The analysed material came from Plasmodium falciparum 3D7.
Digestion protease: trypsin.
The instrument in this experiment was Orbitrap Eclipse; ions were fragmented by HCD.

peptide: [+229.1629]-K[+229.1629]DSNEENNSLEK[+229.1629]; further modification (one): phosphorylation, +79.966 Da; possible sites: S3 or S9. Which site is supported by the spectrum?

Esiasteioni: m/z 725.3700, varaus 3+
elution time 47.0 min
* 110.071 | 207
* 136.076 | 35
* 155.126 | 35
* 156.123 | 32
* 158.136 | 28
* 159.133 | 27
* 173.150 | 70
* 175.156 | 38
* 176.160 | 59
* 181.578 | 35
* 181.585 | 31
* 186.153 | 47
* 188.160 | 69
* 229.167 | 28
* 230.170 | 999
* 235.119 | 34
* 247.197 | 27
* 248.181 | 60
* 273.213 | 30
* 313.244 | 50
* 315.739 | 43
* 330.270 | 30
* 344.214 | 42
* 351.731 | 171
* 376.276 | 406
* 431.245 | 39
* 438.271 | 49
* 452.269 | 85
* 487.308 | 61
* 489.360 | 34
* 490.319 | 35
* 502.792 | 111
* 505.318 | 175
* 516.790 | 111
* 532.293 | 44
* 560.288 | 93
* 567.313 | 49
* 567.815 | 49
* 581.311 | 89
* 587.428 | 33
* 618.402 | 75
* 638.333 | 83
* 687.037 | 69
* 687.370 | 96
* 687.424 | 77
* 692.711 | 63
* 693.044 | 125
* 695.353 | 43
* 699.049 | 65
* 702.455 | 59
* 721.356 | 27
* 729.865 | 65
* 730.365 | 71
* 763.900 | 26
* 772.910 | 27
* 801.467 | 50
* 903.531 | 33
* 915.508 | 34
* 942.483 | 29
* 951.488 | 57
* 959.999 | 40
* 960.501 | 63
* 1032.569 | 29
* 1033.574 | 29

The modified site is S9, giving [+229.1629]-K[+229.1629]DSNEENNS[+79.9663]LEK[+229.1629]. S9 fits b4++ at 452.269, b5++ at 516.790 and b6++ at 581.311; the alternative, S3, fails to.

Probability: 99%
Ions assigned: 376.276 = y1 | 505.318 = y2 | 618.402 = y3 | 587.428 = b1 | 702.455 = b2 | 351.731 = b2++ | 903.531 = b4 | 452.269 = b4++ | 1032.569 = b5 | 516.790 = b5++ | 581.311 = b6++ | 638.333 = b7++ | 695.353 = b8++ | 487.308 = y2-H2O | 687.424 = y4-H3PO4 | 344.214 = y4-H3PO4++ | 801.467 = y5-H3PO4 | 915.508 = y6-H3PO4 | 729.865 = b9-H3PO4++ | 692.711 = parent-H3PO4+++ | 230.170 = intact tag | 693.044 = parent-H3PO4+++ 13C | 730.365 = b9-H3PO4++ 13C | 1033.574 = b5 13C